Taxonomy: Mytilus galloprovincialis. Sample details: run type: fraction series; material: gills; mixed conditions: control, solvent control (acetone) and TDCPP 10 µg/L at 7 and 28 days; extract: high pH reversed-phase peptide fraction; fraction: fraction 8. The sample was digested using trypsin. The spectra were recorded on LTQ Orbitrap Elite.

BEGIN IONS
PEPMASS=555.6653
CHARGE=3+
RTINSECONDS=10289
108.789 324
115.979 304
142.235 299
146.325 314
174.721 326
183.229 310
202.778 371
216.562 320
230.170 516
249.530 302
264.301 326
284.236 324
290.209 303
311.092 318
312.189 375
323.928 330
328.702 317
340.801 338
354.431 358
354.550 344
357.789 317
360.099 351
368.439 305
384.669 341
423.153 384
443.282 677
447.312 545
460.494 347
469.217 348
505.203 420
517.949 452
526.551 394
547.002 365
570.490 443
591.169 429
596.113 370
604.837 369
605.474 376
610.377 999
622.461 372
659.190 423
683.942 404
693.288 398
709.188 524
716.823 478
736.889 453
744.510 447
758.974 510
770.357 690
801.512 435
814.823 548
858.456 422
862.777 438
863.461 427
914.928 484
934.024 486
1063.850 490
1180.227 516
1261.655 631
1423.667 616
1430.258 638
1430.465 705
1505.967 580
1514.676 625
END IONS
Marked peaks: 447.312 y2, 610.377 y3, 443.282 b2, 230.170 tag ion
Ranking:
* (+229.16)-VNPMSALLYAK(+229.16) - strong
Formula: C71[13C]8H131N15[15N]2O19S
Precursor error: +0.2 ppm
Matched intensity: 10%
Organism: Mytilus galloprovincialis
Neutral mass: 1663.974 Da
Order taken from the database: V1-N2, P3-L8, A10-K11